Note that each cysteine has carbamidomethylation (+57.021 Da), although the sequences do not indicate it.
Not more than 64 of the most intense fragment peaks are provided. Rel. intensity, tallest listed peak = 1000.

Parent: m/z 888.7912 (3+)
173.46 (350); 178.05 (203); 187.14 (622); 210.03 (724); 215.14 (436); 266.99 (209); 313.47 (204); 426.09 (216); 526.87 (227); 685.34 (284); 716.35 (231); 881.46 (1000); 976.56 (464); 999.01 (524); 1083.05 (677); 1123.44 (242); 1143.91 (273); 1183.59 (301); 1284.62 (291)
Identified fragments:
m/z 685.34: y6
m/z 881.46: y8
m/z 1183.59: y11
m/z 1284.62: y12
m/z 999.01: y20++
m/z 1083.05: y22++
m/z 215.14: b2
m/z 187.14: a2
Leading candidate: TLLGDPAPSLSVAASTSSQPVSQSHAR, fairly confident, 90%
Elemental formula: C112H186N34O41; Calculated monoisotopic mass: 2663.3515 Da; Matched intensity: 55%; Backbone bonds with an ion: 7 of 26; Protein: Arf-GAP domain and FG repeat-containing protein 2 (AGFG2, O95081); Position in protein: 177-203; Measured neutral mass: 2663.352 Da; Order not shown by the fragments: T1-L2, L3-D5, P6-A7, P8-S15, S17-Q19, P20-V21, S22-R27

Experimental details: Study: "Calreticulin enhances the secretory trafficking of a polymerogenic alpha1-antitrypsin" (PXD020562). Taxon: Homo sapiens. enzyme=trypsin. Precursor fragmentation: HCD.